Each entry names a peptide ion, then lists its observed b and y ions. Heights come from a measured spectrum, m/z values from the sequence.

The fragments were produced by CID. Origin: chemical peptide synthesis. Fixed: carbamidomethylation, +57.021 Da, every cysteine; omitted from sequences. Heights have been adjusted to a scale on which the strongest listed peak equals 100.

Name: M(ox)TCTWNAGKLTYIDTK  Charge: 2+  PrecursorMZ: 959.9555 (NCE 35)
    363.187:11.90 = y3+
    409.121:4.76 = b3+
    476.271:9.52 = y4+
    510.169:7.14 = b4+
    519.795:2.38 = y9++
    533.726:7.14 = b9++
    555.314:7.14 = y10++
    590.268:11.90 = b10++
    612.335:4.76 = y11++
    639.335:16.66 = y5+
    640.792:7.14 = b11++
    696.248:11.90 = b5+
    722.323:28.56 = b12++
    740.383:26.20 = y6+
    755.899:14.28 = y13++
    778.865:9.52 = b13++
    810.291:9.52 = b6+
    836.379:33.33 = b14++
    853.467:40.48 = y7+
    881.328:16.66 = b7+
    886.903:19.04 = b15++
    938.349:100.00 = b8+
    981.562:9.52 = y8+
    1038.583:23.80 = y9+
    1066.444:4.76 = b9+
    1109.620:16.66 = y10+
    1179.529:9.52 = b10+
    1223.663:26.20 = y11+
    1280.576:9.52 = b11+
    1409.742:9.52 = y12+
    1443.640:35.72 = b12+
    1510.790:7.14 = y13+
    1556.724:11.90 = b13+
    1670.821:2.38 = y14+
    1671.750:52.39 = b14+
    1772.798:2.38 = b15+

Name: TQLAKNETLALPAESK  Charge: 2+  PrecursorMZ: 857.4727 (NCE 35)
    343.198:7.00 = b3+
    363.187:3.00 = y3+
    414.235:6.00 = b4+
    434.225:2.00 = y4+
    531.277:100.00 = y5+
    542.330:3.00 = b5+
    586.812:2.00 = y11++
    644.361:23.00 = y6+
    650.859:3.00 = y12++
    656.373:5.00 = b6+
    686.378:8.00 = y13++
    715.398:25.00 = y7+
    742.920:23.00 = y14++
    785.415:8.00 = b7+
    806.949:2.00 = y15++
    828.483:11.00 = y8+
    886.463:5.00 = b8+
    929.530:16.00 = y9+
    999.547:14.00 = b9+
    1058.573:14.00 = y10+
    1070.584:18.01 = b10+
    1172.616:45.00 = y11+
    1183.668:79.98 = b11+
    1280.721:1.00 = b12+
    1300.711:18.99 = y12+
    1351.758:5.00 = b13+
    1371.748:14.00 = y13+
    1480.801:10.00 = b14+
    1484.832:7.00 = y14+
    1567.833:1.00 = b15+

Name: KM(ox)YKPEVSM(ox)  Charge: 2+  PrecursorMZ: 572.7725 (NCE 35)
    166.053:6.67 = y1+
    253.085:39.99 = y2+
    276.138:13.33 = b2+
    352.154:6.67 = y3+
    439.201:20.00 = b3+
    446.733:6.67 = b7++
    481.196:13.33 = y4+
    490.250:26.66 = b8++
    508.725:53.32 = y8++
    567.296:6.67 = b4+
    578.249:20.00 = y5+
    706.344:39.99 = y6+
    793.391:13.33 = b6+
    869.407:53.32 = y7+
    892.460:39.99 = b7+
    979.492:13.33 = b8+
    1016.443:100.00 = y8+

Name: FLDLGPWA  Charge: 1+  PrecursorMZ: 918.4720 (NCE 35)
    276.134:10.00 = y2+
    373.187:100.00 = y3+
    376.187:11.00 = b3+
    430.208:83.98 = y4+
    543.293:45.00 = y5+
    546.292:18.99 = b5+
    643.345:25.00 = b6+
    658.320:41.99 = y6+
    829.424:91.02 = b7+

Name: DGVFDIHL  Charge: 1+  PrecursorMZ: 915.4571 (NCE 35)
    269.161:8.00 = y2+
    382.245:9.00 = y3+
    419.193:2.00 = b4+
    497.272:8.00 = y4+
    534.219:5.00 = b5+
    644.340:8.00 = y5+
    647.304:9.00 = b6+
    743.409:2.00 = y6+
    784.362:100.00 = b7+
    800.430:40.99 = y7+

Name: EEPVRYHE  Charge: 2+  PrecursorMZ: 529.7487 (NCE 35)
    259.092:14.00 = b2+
    285.119:3.00 = y2+
    352.180:4.00 = y5++
    356.145:3.00 = b3+
    387.693:6.00 = b6++
    400.706:100.00 = y6++
    448.183:7.00 = y3+
    455.214:6.00 = b4+
    456.222:37.99 = b7++
    465.227:35.01 = y7++
    604.284:4.00 = y4+
    611.315:3.00 = b5+
    703.352:3.00 = y5+
    774.378:3.00 = b6+
    800.405:34.01 = y6+
    911.437:3.00 = b7+

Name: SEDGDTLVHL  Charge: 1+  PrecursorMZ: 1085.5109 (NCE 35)
    332.109:3.00 = b3+
    368.229:7.00 = y3+
    389.130:2.00 = b4+
    481.313:6.00 = y4+
    504.157:6.00 = b5+
    582.361:15.00 = y5+
    605.205:5.00 = b6+
    697.388:24.00 = y6+
    718.289:11.00 = b7+
    754.409:31.01 = y7+
    817.357:21.00 = b8+
    869.436:13.00 = y8+
    954.416:100.00 = b9+

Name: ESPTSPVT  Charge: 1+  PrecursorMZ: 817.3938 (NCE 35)
    316.187:39.99 = y3+
    403.219:8.00 = y4+
    502.214:21.00 = b5+
    599.267:2.00 = b6+
    601.319:100.00 = y6+
    688.351:2.00 = y7+
    698.336:47.00 = b7+

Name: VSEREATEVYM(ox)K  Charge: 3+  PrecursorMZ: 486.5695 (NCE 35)
    187.108:7.46 = b2+
    278.644:14.93 = y4++
    294.148:1.49 = y2+
    336.669:8.95 = b6++
    343.165:4.48 = y5++
    387.193:10.45 = b7++
    393.689:14.93 = y6++
    429.207:2.98 = y7++
    451.714:31.35 = b8++
    457.212:43.29 = y3+
    472.251:4.48 = b4+
    501.249:11.94 = b9++
    556.280:38.79 = y4+
    571.779:5.97 = y9++
    582.780:2.98 = b10++
    601.294:2.98 = b5+
    636.300:67.19 = y10++
    656.298:7.46 = b11++
    672.331:16.42 = b6+
    679.816:100.00 = y11++
    685.323:35.82 = y5+
    773.379:7.46 = b7+
    786.370:11.94 = y6+
    902.421:13.43 = b8+

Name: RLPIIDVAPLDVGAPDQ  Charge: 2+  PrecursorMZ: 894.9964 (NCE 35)
    262.103:2.00 = y2+
    359.156:66.99 = y3+
    430.193:7.00 = y4+
    480.329:7.00 = b4+
    487.215:16.00 = y5+
    488.303:3.00 = b9++
    586.283:13.00 = y6+
    593.413:14.00 = b5+
    680.403:5.00 = b13++
    701.310:12.00 = y7+
    708.440:9.00 = b6+
    715.922:15.00 = b14++
    764.448:14.00 = b15++
    807.509:43.99 = b7+
    814.394:3.00 = y8+
    821.962:18.01 = b16++
    878.546:83.01 = b8+
    911.447:75.00 = y9+
    975.599:2.00 = b9+
    982.484:38.99 = y10+
    1081.552:5.00 = y11+
    1088.683:15.00 = b10+
    1196.579:9.00 = y12+
    1203.710:21.00 = b11+
    1302.778:45.00 = b12+
    1309.663:5.00 = y13+
    1359.799:10.00 = b13+
    1430.837:100.00 = b14+
    1519.800:5.00 = y15+

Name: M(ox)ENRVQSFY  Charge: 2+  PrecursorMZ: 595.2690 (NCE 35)
    182.081:11.00 = y1+
    277.085:2.00 = b2+
    323.652:1.00 = b5++
    329.150:27.00 = y2+
    387.682:8.00 = b6++
    391.128:1.00 = b3+
    400.208:2.00 = y6++
    416.182:30.00 = y3+
    431.198:24.00 = b7++
    504.732:100.00 = b8++
    521.751:2.00 = y8++
    544.240:21.00 = y4+
    547.229:8.00 = b4+
    643.309:4.00 = y5+
    646.298:34.01 = b5+
    774.356:87.99 = b6+
    799.410:2.00 = y6+
    861.388:36.01 = b7+
    913.453:6.00 = y7+
    1008.457:24.00 = b8+

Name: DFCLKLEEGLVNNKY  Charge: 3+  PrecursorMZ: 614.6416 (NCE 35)
    182.081:5.00 = y1+
    263.103:6.00 = b2+
    310.176:3.00 = y2+
    319.169:6.00 = y5++
    332.660:1.00 = b5++
    375.711:2.00 = y6++
    404.222:4.00 = y7++
    423.133:8.00 = b3+
    424.219:9.00 = y3+
    453.723:4.00 = b7++
    468.743:6.00 = y8++
    518.244:5.00 = b8++
    533.264:2.00 = y9++
    536.217:7.00 = b4+
    538.262:56.01 = y4+
    546.755:13.00 = b9++
    589.806:16.00 = y10++
    603.297:37.01 = b10++
    637.330:52.00 = y5+
    652.831:41.99 = b11++
    653.854:13.00 = y11++
    664.312:8.00 = b5+
    709.853:20.00 = b12++
    750.414:6.00 = y6+
    766.874:5.00 = b13++
    777.396:3.00 = b6+
    790.411:72.02 = y13++
    807.436:10.00 = y7+
    830.922:100.00 = b14++
    906.439:7.00 = b7+
    936.479:3.00 = y8+
    1035.482:6.00 = b8+
    1092.503:11.00 = b9+
    1205.587:10.00 = b10+
    1304.656:3.00 = b11+
    1306.700:1.00 = y11+

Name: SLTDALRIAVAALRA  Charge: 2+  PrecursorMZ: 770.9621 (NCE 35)
    430.277:3.00 = y4+
    470.806:2.00 = y9++
    501.314:5.00 = y5+
    527.348:100.00 = y10++
    556.327:2.00 = b11++
    600.383:6.00 = y6+
    601.319:2.00 = b6+
    670.904:1.00 = y13++
    671.420:12.00 = y7+
    726.438:15.00 = b14++
    727.446:16.00 = y14++
    757.420:3.00 = b7+
    784.504:14.00 = y8+
    870.504:2.00 = b8+
    941.541:4.00 = b9+
    1040.610:6.00 = b10+
    1111.647:5.00 = b11+
    1182.684:7.00 = b12+
    1295.768:4.00 = b13+

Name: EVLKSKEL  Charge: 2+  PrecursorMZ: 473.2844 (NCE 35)
    229.118:26.54 = b2+
    235.652:2.04 = b4++
    261.145:12.24 = y2+
    302.687:3.06 = y5++
    342.202:9.19 = b3+
    343.216:6.12 = b6++
    359.229:42.85 = y6++
    389.239:42.85 = y3+
    407.737:100.00 = b7++
    408.763:59.18 = y7++
    476.271:7.14 = y4+
    557.329:9.19 = b5+
    604.366:36.74 = y5+
    685.424:28.56 = b6+
    717.451:67.33 = y6+
    814.467:16.32 = b7+
    816.519:1.02 = y7+